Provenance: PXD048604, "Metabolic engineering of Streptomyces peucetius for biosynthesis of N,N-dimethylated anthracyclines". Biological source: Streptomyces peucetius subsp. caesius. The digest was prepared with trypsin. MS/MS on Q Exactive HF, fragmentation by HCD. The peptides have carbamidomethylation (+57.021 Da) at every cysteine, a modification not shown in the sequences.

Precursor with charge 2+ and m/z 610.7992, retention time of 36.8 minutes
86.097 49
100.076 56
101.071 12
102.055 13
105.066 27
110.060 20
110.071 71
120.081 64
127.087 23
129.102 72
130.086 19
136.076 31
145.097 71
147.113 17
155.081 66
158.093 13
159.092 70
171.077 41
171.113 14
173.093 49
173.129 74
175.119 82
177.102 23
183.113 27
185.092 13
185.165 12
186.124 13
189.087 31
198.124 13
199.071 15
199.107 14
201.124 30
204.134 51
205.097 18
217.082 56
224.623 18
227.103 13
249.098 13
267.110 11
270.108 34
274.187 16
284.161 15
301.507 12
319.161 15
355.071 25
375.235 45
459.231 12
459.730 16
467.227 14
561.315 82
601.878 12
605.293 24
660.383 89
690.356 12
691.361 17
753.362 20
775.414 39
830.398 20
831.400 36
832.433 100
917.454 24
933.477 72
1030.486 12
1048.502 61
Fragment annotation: y(1) at 175.119; y(2) at 274.187; y(3) at 375.235; y(4) at 561.315; y(5) at 660.383; y(6) at 775.414; y(7) at 832.433; y(8) at 933.477; y(9) at 1048.502; b(2) at 173.093; y(1)-NH3 at 158.093; y(9)-H2O at 1030.486; b(2)-H2O at 155.081; b(3)-H2O at 270.108; a(2) at 145.097; internal TV-CO at 173.129; internal TV-H2O at 183.113; internal TD-CO at 189.087; internal TD-H2O at 199.071; internal TV at 201.124; internal TD at 217.082; immonium W at 159.092
Peptide call: ATDTGDVWTVR (near certain)
Mods: none | Chemical formula: C52H81N15O19 | Monoisotopic mass: 1219.5833 Da | Share of listed intensity explained: 53% | Cleavages seen: 9 of 10 | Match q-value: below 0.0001 | Source protein: Maleylpyruvate isomerase family mycothiol-dependent enzyme (OGH68_04155, A0ABY6I374) | Position in protein: 176-186 | Organism: Streptomyces peucetius | Precursor neutral mass: 1219.584 Da